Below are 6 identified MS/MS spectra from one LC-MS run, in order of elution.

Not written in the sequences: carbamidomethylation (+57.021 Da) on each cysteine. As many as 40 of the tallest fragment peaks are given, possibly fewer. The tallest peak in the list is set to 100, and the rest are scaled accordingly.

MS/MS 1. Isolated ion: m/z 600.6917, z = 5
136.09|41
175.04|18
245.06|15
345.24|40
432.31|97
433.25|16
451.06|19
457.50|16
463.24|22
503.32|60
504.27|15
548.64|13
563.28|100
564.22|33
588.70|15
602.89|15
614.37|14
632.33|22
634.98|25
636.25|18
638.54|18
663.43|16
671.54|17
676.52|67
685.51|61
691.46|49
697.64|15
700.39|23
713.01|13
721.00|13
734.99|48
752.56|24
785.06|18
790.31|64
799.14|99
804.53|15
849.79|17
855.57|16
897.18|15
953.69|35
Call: IGTEHEKFVYALGDHHAPSYDEASGIR (very likely)
Chemical formula: C133H195N37O43 | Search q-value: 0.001
Peak assignments: 136.09 Y immonium, 175.04 y1, 345.24 y3, 432.31 y4, 433.25 y4 isotope, 503.32 y5, 504.27 y5 isotope, 602.89 b10(2+), 614.37 y6-H2O, 632.33 y6, 636.25 b17(3+), 638.54 b11(2+), 697.64 b19(3+), 790.31 b21(3+), 849.79 b15(2+), 953.69 b17(2+)

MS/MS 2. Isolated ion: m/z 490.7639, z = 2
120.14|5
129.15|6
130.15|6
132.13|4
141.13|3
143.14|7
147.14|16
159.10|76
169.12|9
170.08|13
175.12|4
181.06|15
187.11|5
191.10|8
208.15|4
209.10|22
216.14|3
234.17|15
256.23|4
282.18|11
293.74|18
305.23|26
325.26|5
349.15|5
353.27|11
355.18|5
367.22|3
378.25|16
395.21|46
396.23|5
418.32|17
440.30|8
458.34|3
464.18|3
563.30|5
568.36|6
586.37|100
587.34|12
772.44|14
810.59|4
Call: (pyro)-QPWPALASK (near certain)
Chemical formula: C47H69N11O12 | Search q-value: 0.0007
Peak assignments: 129.15 y1-H2O, 130.15 y1-NH3, 147.14 y1, 159.10 W immonium, 181.06 a2, 191.10 b2-H2O, 209.10 b2, 216.14 y2-H2O, 234.17 y2, 293.74 y6(2+), 305.23 y3, 367.22 a3, 378.25 b3-NH3, 395.21 b3, 396.23 b3 isotope, 418.32 y4, 563.30 b5, 568.36 y6-H2O, 586.37 y6, 587.34 y6 isotope, 772.44 y7

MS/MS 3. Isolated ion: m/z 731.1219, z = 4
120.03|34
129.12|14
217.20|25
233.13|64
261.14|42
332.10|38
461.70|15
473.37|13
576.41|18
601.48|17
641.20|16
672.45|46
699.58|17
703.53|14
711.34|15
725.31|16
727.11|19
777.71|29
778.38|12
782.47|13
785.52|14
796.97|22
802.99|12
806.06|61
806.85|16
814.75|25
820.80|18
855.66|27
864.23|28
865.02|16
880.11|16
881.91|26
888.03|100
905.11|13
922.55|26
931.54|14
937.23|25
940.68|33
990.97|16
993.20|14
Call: LFAMQSAGHVAVVGTGDEASAHIAQGLAGR (near certain)
Chemical formula: C125H201N39O40S | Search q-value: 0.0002
Peak assignments: 120.03 F immonium, 233.13 a2, 261.14 b2, 332.10 b3, 461.70 y9(2+), 473.37 y5, 576.41 y12(2+), 601.48 y6, 672.45 y7, 725.31 y23(3+), 777.71 y16(2+) or y25(3+), 785.52 y8, 796.97 y17-H2O(2+), 806.06 y17(2+), 855.66 y18(2+), 864.23 y27(3+), 888.03 y28(3+), 905.11 y19(2+), 922.55 y9, 940.68 y20(2+)

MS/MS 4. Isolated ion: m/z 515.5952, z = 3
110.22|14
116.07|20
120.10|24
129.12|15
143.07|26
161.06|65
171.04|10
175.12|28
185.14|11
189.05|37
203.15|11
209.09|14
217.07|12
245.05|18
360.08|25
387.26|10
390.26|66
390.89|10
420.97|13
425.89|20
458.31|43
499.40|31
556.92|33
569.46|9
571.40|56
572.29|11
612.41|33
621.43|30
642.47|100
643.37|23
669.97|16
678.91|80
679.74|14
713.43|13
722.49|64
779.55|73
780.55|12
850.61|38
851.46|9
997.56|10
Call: TSDEDFAHAIALVR (near certain)
Chemical formula: C67H105N19O23 | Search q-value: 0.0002
Peak assignments: 110.22 H immonium, 120.10 F immonium, 161.06 a2, 171.04 b2-H2O, 175.12 y1, 189.05 b2, 217.07 b4(2+), 387.26 y3, 390.26 y7(2+), 425.89 y8(2+), 458.31 y4, 499.40 y9(2+), 556.92 y10(2+), 571.40 y5, 572.29 y5 isotope, 621.43 y11(2+), 642.47 y6, 643.37 y6 isotope, 669.97 y12-H2O(2+), 678.91 y12(2+), 713.43 y13-H2O(2+), 722.49 y13(2+), 779.55 y7, 780.55 y7 isotope, 850.61 y8, 851.46 y8 isotope, 997.56 y9

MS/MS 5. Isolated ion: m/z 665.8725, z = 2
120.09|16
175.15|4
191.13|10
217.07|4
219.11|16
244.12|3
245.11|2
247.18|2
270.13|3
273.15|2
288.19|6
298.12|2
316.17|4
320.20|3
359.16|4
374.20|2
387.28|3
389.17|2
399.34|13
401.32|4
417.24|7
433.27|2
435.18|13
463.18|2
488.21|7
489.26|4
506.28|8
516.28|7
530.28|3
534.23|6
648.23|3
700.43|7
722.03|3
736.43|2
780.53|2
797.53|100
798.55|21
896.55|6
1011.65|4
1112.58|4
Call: FATDVPGIELIR (near certain)
Chemical formula: C61H99N15O18 | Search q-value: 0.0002
Peak assignments: 175.15 y1, 191.13 a2, 219.11 b2, 270.13 y2-H2O, 288.19 y2, 320.20 b3, 399.34 y7(2+), 401.32 y3, 417.24 b4-H2O, 435.18 b4, 506.28 a5 or y9(2+), 516.28 b5-H2O, 530.28 y4, 534.23 b5, 700.43 y6, 780.53 y7-NH3, 797.53 y7, 798.55 y7 isotope, 896.55 y8, 1011.65 y9, 1112.58 y10

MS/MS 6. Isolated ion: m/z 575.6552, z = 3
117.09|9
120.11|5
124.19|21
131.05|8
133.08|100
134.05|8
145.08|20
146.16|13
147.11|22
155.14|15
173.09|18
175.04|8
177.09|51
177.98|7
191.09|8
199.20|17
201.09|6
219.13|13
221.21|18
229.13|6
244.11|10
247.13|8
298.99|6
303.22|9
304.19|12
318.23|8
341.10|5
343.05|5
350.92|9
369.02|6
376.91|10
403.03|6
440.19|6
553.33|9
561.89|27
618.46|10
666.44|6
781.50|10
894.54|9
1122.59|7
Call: TAAFVLPMIDILAHGR (near certain)
Chemical formula: C79H129N21O20S | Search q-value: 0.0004
Peak assignments: 120.11 F immonium, 145.08 a2, 155.14 b2-H2O, 173.09 b2, 175.04 y1, 244.11 b3, 298.99 y8(3+), 350.92 b7(2+), 440.19 y4, 553.33 y5, 561.89 y10(2+), 618.46 y11(2+), 666.44 y6, 781.50 y7, 894.54 y8, 1122.59 y10

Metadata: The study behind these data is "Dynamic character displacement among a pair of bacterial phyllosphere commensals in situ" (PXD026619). Species listed for the study: Rhizobium sp. Leaf68 and Sphingomonas sp. Leaf257. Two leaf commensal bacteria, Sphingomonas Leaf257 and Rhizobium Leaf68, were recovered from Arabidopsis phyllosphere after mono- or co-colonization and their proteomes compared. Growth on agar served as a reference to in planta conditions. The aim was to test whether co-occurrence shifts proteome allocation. Cell pellets lysed in urea with sonication, reduced, alkylated, trypsin digested, C18 desalted; analysed by nanoUPLC on Orbitrap Fusion Tribrid, 3% ACN/0.1% FA resolubilization. Protein cleavage by trypsin. Fragmentation: HCD; instrument: Orbitrap Fusion. The fragment scans are low resolution (about ±0.5 m/z).